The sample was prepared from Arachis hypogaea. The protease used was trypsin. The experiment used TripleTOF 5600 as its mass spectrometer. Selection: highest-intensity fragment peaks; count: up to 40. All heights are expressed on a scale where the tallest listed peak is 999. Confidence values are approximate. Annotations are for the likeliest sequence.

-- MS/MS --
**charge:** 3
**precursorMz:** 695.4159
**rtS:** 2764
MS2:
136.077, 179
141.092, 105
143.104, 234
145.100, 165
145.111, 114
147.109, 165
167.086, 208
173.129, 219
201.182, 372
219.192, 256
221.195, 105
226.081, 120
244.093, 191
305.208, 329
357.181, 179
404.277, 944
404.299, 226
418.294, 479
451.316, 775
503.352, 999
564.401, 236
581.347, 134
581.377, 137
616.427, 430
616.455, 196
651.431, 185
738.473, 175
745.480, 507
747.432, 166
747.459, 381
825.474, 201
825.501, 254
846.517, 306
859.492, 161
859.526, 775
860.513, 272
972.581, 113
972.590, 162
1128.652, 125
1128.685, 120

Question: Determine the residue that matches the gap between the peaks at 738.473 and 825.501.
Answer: Difference 87.028, in line with serine (S) (residue mass 87.032).

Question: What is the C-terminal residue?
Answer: K, that is, lysine.

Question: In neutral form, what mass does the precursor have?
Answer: Take the m/z, subtract 1.00728, multiply what remains by 3, and you get 2083.226 Da.

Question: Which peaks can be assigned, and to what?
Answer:
y1: 451.32
y2: 564.40
y3: 651.43
y4: 738.47
y5: 825.50
b1: 404.28
b2: 503.35
b3: 616.43
b4: 745.48
b5: 859.53
b6: 972.59
b8-H2O: 1128.65
internal-EN-H2O: 226.08
internal-EN: 244.09

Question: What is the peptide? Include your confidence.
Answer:
* (+304.21)-VVLENLSSLSSSLK(+304.21) - 0.99

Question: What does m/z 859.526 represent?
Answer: The ion b5 gives the peak at m/z 859.526; it corresponds to the first 5 residues (VVLEN), charge 1+.

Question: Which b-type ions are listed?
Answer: b1, b2, b3, b4, b5 and b6.